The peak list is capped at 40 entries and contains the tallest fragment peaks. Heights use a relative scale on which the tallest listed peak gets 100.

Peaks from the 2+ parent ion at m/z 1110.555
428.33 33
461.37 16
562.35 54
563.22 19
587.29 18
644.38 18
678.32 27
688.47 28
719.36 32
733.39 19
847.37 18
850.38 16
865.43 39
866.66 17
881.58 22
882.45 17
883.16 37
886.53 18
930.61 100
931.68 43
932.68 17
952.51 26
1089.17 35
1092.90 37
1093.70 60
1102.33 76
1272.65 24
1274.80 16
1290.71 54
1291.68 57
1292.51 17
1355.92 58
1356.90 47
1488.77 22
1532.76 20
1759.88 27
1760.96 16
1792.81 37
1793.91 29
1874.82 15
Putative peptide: EVLDRHDFYDIETPTLTR (0.90)
Modified residues: none
Share of listed intensity explained: 39%
Backbone bonds with an ion: 4 of 17
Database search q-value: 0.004
Organism: Cutibacterium granulosum
Ions assigned: {"y5": 587.29, "y6": 688.47, "y8": 930.61, "y11": 1355.92, "y11(2+)": 678.32, "b7": 865.43, "b10": 1290.71, "b12": 1532.76, "b6-NH3": 733.39, "b7-H2O": 847.37, "b10-H2O": 1272.65, "y8 M+1": 931.68, "y11 M+1": 1356.90}

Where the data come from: Biological source: Cutibacterium granulosum DSM 20700. Proteins were cut into peptides with trypsin. Fragmentation: CID; instrument: Orbitrap Fusion Lumos. Fragment m/z values are accurate only to about 0.5.